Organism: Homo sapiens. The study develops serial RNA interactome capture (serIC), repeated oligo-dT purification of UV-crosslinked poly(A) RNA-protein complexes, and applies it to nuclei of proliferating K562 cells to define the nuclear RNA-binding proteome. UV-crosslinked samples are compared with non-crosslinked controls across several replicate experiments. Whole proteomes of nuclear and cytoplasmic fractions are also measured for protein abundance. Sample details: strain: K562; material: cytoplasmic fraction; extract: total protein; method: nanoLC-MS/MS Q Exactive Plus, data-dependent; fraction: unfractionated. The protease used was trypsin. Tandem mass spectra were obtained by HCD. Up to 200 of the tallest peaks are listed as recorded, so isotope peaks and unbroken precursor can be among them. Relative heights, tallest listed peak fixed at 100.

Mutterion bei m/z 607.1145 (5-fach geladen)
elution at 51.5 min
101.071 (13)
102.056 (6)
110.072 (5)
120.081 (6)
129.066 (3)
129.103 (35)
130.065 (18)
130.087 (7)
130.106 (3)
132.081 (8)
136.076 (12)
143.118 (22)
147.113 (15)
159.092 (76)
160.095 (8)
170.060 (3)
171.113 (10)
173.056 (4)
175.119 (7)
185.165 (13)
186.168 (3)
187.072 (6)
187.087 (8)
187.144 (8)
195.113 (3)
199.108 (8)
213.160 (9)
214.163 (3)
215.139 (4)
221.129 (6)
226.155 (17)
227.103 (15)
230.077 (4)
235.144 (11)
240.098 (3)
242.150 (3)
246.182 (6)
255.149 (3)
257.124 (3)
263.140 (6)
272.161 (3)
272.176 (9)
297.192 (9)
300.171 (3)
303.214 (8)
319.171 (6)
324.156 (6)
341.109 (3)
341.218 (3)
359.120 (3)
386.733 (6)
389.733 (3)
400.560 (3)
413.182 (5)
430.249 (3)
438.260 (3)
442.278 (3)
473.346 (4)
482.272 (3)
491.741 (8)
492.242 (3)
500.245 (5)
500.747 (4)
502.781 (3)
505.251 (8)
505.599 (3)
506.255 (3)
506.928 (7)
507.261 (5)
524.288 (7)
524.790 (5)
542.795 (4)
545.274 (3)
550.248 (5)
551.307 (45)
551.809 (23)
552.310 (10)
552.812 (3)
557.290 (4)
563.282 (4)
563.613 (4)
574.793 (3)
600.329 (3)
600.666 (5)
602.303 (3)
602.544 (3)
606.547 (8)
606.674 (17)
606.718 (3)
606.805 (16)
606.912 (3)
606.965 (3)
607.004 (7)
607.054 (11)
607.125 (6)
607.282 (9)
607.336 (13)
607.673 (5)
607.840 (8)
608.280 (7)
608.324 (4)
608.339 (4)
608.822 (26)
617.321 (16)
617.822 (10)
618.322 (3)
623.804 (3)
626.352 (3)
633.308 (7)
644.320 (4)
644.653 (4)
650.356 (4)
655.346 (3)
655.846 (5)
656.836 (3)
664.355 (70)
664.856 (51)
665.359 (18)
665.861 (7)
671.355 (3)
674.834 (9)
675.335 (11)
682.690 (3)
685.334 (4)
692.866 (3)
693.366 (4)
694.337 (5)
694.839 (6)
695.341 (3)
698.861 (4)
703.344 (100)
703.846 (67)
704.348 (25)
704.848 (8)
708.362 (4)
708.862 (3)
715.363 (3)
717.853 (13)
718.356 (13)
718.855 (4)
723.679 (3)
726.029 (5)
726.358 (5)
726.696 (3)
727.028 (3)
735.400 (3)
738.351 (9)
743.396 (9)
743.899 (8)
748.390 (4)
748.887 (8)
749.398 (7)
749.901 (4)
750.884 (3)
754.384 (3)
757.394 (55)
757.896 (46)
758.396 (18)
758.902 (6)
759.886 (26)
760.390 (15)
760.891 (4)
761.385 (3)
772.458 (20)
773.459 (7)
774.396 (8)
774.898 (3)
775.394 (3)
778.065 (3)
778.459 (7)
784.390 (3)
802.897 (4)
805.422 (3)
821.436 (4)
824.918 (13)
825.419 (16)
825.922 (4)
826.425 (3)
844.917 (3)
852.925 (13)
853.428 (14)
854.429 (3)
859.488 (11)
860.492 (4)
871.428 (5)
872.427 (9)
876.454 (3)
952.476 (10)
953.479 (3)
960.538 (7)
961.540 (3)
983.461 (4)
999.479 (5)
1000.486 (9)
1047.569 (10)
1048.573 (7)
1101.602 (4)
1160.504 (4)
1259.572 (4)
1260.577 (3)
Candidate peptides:
- PKAPKQQPPEPEWIGDGESTSPSDKVVK 99%
Modifications: none
Molecular formula: C134H211N35O45
Monoisotopic mass: 3030.5298 Da
Explained intensity: 63%
Protein: ATP-binding cassette sub-family F member 1 (ABCF1, Q8NE71)
Protein positions: 2-29
Residues whose order the peaks leave open: P1-K2, P4-Q7, P9-E10, P11-E12, G17-E18, P22-D24, K25-V26
Fragment assignments: y14²⁺ = 703.34; imm W = 159.09; b12²⁺ = 664.36; y14²⁺ M+1 = 703.85; b13²⁺ = 757.39; b12²⁺ M+1 = 664.86; b13²⁺ M+1 = 757.90; b10²⁺ = 551.31; y1-H2O = 129.10; y15²⁺ = 759.89; y14²⁺ M+2 = 704.35; b10²⁺ M+1 = 551.81; int. IG-CO = 143.12; y7 = 772.46; b13²⁺ M+2 = 758.40; b12²⁺ M+2 = 665.36; b2 = 226.16; y12²⁺ = 617.32; y15²⁺ M+1 = 760.39; int. PE = 227.10; y1 = 147.11; y16²⁺ M+1 = 853.43; y16²⁺ = 852.93; imm Q = 101.07; y8 = 859.49; y13²⁺ M+1 = 675.34; y12²⁺ M+1 = 617.82; int. IG = 171.11; y10 = 1047.57; b10²⁺ M+2 = 552.31; b3 = 297.19; int. WI-CO = 272.18; y13²⁺ = 674.83; imm W M+1 = 160.10; y14²⁺ M+3 = 704.85; int. PE-CO = 199.11; b13-NH3²⁺ = 748.89; y10²⁺ = 524.29; y7 M+1 = 773.46; b12²⁺ M+3 = 665.86; y9 = 960.54; b7 = 778.46; y15³⁺ = 506.93; y10 M+1 = 1048.57; y1-NH3 = 130.09; b13²⁺ M+3 = 758.90; y2 = 246.18; imm E = 102.06; int. PPE = 324.16; y7²⁺ = 386.73; int. GE = 187.07; y14-H2O²⁺ M+1 = 694.84; int. PEW = 413.18; y14-H2O²⁺ = 694.34; int. PPEPE = 550.25; b12-NH3²⁺ = 655.85; y10²⁺ M+1 = 524.79; y15³⁺ M+1 = 507.26; b13-H2O²⁺ = 748.39; int. GDG = 230.08; y18³⁺ M+1 = 644.65; y8 M+1 = 860.49; b10-NH3²⁺ = 542.80; y18³⁺ = 644.32; b10 = 1101.60; y15²⁺ M+2 = 760.89; int. GD = 173.06; y4 = 473.35; b10²⁺ M+3 = 552.81; int. GDGE = 359.12; int. PSDKVV = 626.35; y12²⁺ M+2 = 618.32; int. WI = 300.17; int. PKQQ = 482.27; y15-H2O²⁺ = 750.88; b12-H2O²⁺ = 655.35; b14-NH3²⁺ = 805.42; b8²⁺ = 438.26; int. PP = 195.11; y9 M+1 = 961.54; y8²⁺ = 430.25; y14-H2O²⁺ M+2 = 695.34; y1-H2O M+1 = 130.11; int. QQ = 257.12; b7²⁺ = 389.73